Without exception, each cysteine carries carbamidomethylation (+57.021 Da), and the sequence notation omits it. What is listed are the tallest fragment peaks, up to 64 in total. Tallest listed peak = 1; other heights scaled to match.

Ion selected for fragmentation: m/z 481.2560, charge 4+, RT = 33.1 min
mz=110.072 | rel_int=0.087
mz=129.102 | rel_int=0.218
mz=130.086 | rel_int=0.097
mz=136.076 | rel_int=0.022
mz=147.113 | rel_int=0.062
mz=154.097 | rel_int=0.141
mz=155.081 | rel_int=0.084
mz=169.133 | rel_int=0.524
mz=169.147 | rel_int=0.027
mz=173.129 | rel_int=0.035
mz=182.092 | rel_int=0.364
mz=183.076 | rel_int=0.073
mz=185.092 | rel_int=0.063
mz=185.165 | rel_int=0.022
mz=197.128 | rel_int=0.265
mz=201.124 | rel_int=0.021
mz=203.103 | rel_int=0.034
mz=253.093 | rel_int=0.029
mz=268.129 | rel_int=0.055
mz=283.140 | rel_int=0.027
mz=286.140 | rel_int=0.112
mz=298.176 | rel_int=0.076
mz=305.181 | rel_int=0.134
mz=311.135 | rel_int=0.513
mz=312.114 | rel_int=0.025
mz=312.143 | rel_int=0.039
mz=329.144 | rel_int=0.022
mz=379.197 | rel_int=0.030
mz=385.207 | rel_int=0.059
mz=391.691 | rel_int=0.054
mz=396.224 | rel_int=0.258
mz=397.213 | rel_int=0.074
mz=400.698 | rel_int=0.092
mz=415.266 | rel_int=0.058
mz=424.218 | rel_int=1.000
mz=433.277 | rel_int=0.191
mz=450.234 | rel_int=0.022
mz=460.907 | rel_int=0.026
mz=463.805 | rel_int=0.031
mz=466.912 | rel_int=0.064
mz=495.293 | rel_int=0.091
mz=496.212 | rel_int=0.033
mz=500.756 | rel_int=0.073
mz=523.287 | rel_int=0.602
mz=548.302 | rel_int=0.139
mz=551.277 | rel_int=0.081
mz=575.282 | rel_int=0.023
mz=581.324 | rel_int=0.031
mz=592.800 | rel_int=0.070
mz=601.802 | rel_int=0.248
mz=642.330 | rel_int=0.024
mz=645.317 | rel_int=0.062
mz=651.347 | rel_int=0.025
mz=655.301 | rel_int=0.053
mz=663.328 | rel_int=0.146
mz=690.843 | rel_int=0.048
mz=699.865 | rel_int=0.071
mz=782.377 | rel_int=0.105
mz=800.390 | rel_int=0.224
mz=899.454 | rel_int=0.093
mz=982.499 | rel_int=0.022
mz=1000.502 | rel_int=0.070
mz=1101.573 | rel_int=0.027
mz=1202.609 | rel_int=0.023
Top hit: [-17.0265]-QAEIVPVTTTVHDDKGTK
Confidence: 0.90
Theoretical neutral mass: 1920.9793 Da; Mass error: +8.1 ppm; Matched intensity: 38%; Bond coverage: 14 of 17; Protein's organism: Homo sapiens; Measured neutral mass: 1920.995 Da
Assigned peaks: [(147.113, "y1+"), (305.181, "y3+"), (433.277, "y4+"), (548.302, "y5+"), (663.328, "y6+"), (800.390, "y7+"), (400.698, "y7++"), (899.454, "y8+"), (450.234, "y8++"), (1000.502, "y9+"), (500.756, "y9++"), (551.277, "y10++"), (1202.609, "y11+"), (601.802, "y11++"), (651.347, "y12++"), (699.865, "y13++"), (466.912, "y13+++"), (183.076, "b2+"), (312.114, "b3+"), (129.102, "y1-H2O+"), (130.086, "y1-NH3+"), (415.266, "y4-H2O+"), (645.317, "y6-H2O+"), (782.377, "y7-H2O+"), (391.691, "y7-H2O++"), (982.499, "y9-H2O+"), (592.800, "y11-H2O++"), (642.330, "y12-H2O++"), (155.081, "a2+"), (298.176, "int. PVT"), (496.212, "int. HDDK"), (110.072, "immonium H")]

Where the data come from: This one is from Homo sapiens. The peptide ions were fragmented by HCD.